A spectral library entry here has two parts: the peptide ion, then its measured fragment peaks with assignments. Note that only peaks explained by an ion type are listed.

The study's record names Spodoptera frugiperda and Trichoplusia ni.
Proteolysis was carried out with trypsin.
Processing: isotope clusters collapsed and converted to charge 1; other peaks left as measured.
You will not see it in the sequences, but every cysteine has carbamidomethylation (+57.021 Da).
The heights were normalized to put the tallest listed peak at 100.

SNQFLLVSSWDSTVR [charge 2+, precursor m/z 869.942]
	Mz 120.08 Int 2.26 imm(F)
	Mz 175.12 Int 3.31 y1
	Mz 202.08 Int 10.88 b2
	Mz 243.11 Int 3.44 internal NQ
	Mz 261.16 Int 3.23 internal FL
	Mz 313.11 Int 5.38 b3-NH3
	Mz 330.14 Int 23.50 b3
	Mz 389.22 Int 4.69 internal QFL
	Mz 449.21 Int 3.05 a4
	Mz 460.18 Int 2.95 b4-NH3
	Mz 462.27 Int 27.86 y4
	Mz 477.21 Int 13.11 b4
	Mz 577.30 Int 3.64 y5
	Mz 590.30 Int 9.50 b5
	Mz 686.36 Int 3.19 b6-NH3
	Mz 763.37 Int 4.40 y6
	Mz 850.40 Int 22.92 y7
	Mz 937.44 Int 100.00 y8
	Mz 1036.50 Int 86.67 y9
	Mz 1149.59 Int 93.02 y10
	Mz 1262.67 Int 52.20 y11
	Mz 1409.75 Int 38.18 y12
Reliability: near certain

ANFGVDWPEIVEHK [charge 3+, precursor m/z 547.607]
	Mz 120.08 Int 22.42 imm(F)
	Mz 129.10 Int 6.12 y1-H2O
	Mz 159.09 Int 23.55 imm(W)
	Mz 169.06 Int 14.03 b2-NH3
	Mz 186.09 Int 24.28 b2
	Mz 205.10 Int 4.56 internal FG
	Mz 227.10 Int 5.45 internal PE
	Mz 266.16 Int 4.24 y2-H2O
	Mz 274.12 Int 9.38 internal DW-CO
	Mz 284.17 Int 10.61 y2
	Mz 302.11 Int 11.88 internal DW
	Mz 373.15 Int 5.17 b4-NH3
	Mz 426.24 Int 26.73 y7++
	Mz 512.29 Int 9.55 y4
	Mz 625.37 Int 12.26 y5
	Mz 728.37 Int 4.94 y12++
	Mz 754.41 Int 11.97 y6
	Mz 851.46 Int 100.00 y7
	Mz 1037.54 Int 10.68 y8
	Mz 1152.56 Int 20.80 y9
Reliability: near certain